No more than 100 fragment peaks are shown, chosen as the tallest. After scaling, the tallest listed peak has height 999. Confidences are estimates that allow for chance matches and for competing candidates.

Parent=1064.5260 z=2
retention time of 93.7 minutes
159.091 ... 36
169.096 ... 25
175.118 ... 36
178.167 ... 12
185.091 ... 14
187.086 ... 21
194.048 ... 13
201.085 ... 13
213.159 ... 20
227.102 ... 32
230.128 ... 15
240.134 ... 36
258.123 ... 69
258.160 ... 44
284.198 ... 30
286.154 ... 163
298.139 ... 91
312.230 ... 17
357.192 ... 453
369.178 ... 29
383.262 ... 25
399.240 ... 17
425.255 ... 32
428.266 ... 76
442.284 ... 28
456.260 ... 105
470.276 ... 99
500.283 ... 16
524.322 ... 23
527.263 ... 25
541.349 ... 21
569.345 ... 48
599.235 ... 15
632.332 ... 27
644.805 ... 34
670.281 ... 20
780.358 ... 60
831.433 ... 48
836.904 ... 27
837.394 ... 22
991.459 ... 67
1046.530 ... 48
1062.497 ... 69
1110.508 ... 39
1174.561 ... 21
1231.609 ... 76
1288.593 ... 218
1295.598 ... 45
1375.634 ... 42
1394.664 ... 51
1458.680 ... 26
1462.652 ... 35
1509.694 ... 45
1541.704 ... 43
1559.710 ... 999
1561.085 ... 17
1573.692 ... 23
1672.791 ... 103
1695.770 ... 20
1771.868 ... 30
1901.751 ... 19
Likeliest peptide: VWAVLPSSPEAC[+57.0215]GAASLQER 0.99
Modified residues: carbamidomethylation on C12 | Chemical formula: C92H146N26O30S | Calculated monoisotopic mass: 2127.0419 Da | Precursor error: -2.1 ppm | Intensity explained: 77% | Protein: Iron-sulfur cluster assembly factor IBA57, mitochondrial (IBA57, Q5T440) | Location: 159-178 | Taxon: Homo sapiens
Fragment annotation:
- immonium W, 159.091
- y1, 175.118
- internal PS, 185.091
- internal EA, 201.085
- internal VL, 213.159
- internal PE, 227.102
- internal WA-CO, 230.128
- internal WA, 258.123
- a2, 258.160
- internal AVL, 284.198
- b2, 286.154
- b3, 357.192
- a4, 428.266
- b4, 456.260
- internal WAVL, 470.276
- a5, 541.349
- b5, 569.345
- y5, 632.332
- y12++, 644.805
- y15++, 780.358
- y8, 831.433
- y16++, 836.904
- y9, 991.459
- y10, 1062.497
- y12, 1288.593
- y13, 1375.634
- y14, 1462.652
- y15-H2O, 1541.704
- y15, 1559.710
- y16, 1672.791
- y17, 1771.868
Likely also present: APEAWDYGQGFVNEEM[+15.9949]IR (2+, m/z 1064.47): b2 169.096, b3 298.139, b4 369.178, b6 670.281, y11 1295.598, y13 1573.692

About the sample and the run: Derived from Homo sapiens. Conditions of this sample: material: retinal pigment epithelium, organelle-enriched fraction; clinical group: no AMD (Minnesota Grading System stage 1). The digestion used trypsin. The peptides were measured on Orbitrap Fusion Lumos.